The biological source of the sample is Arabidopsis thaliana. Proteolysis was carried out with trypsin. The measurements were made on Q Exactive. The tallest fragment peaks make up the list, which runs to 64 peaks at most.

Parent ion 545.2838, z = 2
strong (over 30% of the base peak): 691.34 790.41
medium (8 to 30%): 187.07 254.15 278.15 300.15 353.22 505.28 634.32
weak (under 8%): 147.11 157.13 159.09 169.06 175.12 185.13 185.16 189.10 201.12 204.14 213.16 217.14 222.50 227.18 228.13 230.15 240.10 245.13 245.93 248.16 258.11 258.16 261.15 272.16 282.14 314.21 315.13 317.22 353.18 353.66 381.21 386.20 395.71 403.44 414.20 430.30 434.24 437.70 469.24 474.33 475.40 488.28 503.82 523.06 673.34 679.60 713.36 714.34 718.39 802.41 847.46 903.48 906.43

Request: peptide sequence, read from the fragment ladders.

A neutral mass of 1088.553 Da follows from the precursor at m/z 545.2838 with charge 2+.

Start at 19.018 (water plus a proton) and follow the y series from the C-terminus:
y1 147.11: +128.09 = K
y2 278.15: +131.04 = M
y ion 434.24: +156.09 = a gap that fits R, or G + V (order open)
y ion 505.28: +71.04 = A
y ion 634.32: +129.04 = E
y ion 691.34: +57.02 = G
y ion 790.41: +99.07 = V
MH+ minus the last y ion: 299.15 = a gap that fits L/I + W (order open)

Reading from the N-terminal end, the b series starts at a proton (1.007):
b ion 187.07: +186.06 = a gap that fits W, or A + D, or E + G (order open)
b ion 300.15: +113.08 = L/I

Partial sequence: (186.06 Da)LVGEA(156.09 Da)MK. Mass does not tell L from I, so L stands for either.

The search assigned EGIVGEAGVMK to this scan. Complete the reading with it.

- EG: calculated 186.064, observed 186.06
- GV: calculated 156.090, observed 156.09
The peptide's calculated mass is 1088.554 Da.

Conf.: 99%
Annotated peaks:
147.11 y1
169.06 b2-18
185.16 int. IV-28
187.07 b2
213.16 int. IV
228.13 int. AGV
240.10 int. GEA-18
258.11 int. GEA
272.16 a3
278.15 y2
282.14 b3-18
300.15 b3
315.13 int. GEAG
381.21 b4-18
395.71 y8^2
434.24 y4
505.28 y5
634.32 y6
673.34 y7-18
691.34 y7
790.41 y8